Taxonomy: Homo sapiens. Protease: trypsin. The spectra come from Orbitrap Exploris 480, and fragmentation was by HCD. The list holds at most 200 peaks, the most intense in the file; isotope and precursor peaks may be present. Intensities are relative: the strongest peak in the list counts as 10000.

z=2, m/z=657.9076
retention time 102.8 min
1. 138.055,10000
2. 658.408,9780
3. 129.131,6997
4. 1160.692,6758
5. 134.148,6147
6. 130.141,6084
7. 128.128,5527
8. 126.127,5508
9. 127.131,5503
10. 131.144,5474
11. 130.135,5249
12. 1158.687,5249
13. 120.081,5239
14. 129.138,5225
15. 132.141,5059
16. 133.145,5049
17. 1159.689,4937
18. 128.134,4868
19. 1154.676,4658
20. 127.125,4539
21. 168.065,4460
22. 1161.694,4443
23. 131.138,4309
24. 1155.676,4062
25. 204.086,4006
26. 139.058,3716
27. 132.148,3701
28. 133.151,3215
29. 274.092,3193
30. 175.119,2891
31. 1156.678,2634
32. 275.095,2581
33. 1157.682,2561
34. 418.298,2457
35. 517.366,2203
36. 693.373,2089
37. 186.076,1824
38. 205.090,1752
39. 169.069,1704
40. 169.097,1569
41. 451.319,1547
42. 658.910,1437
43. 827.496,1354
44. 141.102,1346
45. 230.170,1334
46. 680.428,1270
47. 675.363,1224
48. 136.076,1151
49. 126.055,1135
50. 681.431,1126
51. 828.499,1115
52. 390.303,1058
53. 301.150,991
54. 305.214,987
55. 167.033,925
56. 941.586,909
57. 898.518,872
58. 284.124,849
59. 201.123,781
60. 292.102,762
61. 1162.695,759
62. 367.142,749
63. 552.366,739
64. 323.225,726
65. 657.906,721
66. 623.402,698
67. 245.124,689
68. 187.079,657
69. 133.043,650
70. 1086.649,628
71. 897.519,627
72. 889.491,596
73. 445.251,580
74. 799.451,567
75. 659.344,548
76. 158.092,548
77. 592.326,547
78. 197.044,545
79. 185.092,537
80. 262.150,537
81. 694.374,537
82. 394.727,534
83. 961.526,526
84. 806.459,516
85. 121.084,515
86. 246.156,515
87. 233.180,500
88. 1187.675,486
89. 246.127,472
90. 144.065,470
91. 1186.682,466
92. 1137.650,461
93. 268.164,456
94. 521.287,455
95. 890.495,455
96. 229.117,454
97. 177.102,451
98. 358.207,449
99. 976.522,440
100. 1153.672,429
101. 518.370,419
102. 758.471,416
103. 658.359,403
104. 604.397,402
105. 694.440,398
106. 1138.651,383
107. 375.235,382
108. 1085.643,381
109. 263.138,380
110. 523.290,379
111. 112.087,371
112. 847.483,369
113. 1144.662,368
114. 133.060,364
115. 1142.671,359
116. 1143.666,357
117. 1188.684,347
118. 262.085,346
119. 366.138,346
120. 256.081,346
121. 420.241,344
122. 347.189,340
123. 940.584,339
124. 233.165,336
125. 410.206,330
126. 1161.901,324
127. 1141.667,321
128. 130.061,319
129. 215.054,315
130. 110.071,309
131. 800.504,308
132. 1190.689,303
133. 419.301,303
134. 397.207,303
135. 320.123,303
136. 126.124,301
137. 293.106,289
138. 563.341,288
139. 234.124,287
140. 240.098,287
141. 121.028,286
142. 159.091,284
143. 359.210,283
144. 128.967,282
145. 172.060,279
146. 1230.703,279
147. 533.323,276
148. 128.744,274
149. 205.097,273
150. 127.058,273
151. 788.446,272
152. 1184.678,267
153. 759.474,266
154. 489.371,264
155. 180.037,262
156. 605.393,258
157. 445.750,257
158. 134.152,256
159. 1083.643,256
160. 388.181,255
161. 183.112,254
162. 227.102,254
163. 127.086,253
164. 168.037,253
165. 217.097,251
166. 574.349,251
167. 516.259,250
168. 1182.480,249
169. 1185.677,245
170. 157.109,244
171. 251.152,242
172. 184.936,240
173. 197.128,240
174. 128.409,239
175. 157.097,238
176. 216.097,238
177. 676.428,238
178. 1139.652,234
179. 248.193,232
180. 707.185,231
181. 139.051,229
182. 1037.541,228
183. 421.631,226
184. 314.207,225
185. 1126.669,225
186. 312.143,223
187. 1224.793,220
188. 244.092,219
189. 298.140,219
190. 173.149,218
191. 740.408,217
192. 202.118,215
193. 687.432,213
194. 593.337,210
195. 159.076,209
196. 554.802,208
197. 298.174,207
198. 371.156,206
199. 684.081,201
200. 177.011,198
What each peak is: reporter = 129.131 | reporter = 134.148 | reporter = 130.141 | reporter = 128.128 | reporter = 126.127 | reporter = 127.131 | reporter = 131.144 | reporter = 130.135 | F immonium = 120.081 | reporter = 129.138 | reporter = 132.141 | reporter = 133.145 | reporter = 128.134 | reporter = 127.125 | reporter = 131.138 | reporter = 132.148 | reporter = 133.151 | y1 = 175.119 | b1 = 418.298 | b2 = 517.366 | b4 = 827.496 | b3 = 680.428 | Y immonium = 136.076 | b3 iso1 = 681.431 | b4 iso1 = 828.499 | a1 = 390.303 | tag ion = 305.214 | prec(2+) = 657.906 | y2-NH3 = 245.124 | y7 = 897.519 | y1-NH3 = 158.092 | y2 = 262.150 | F immonium iso1 = 121.084 | y3-NH3 = 358.207 | b2 iso1 = 518.370 | y3 = 375.235 | internal VYFI = 523.290 | R-NH3 immonium = 112.087 | b5 = 940.584 | internal VYF = 410.206 | b1 iso1 = 419.301 | reporter = 126.124 | a2 = 489.371 | reporter = 134.152 | y1-H2O = 157.109 | internal ILS = 314.207
Top hit: [+304.2071]-IVYFILSR
Confidence: 99%
Modifications: a TMTpro tag on the N-terminus; Chemical formula: C58[13C]7H104N12[15N]2O14; Calculated mass: 1313.8032 Da; Intensity explained: 44%; Bonds covered: 7 of 7; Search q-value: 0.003; Species: Homo sapiens; Order not fixed by the main ion series: none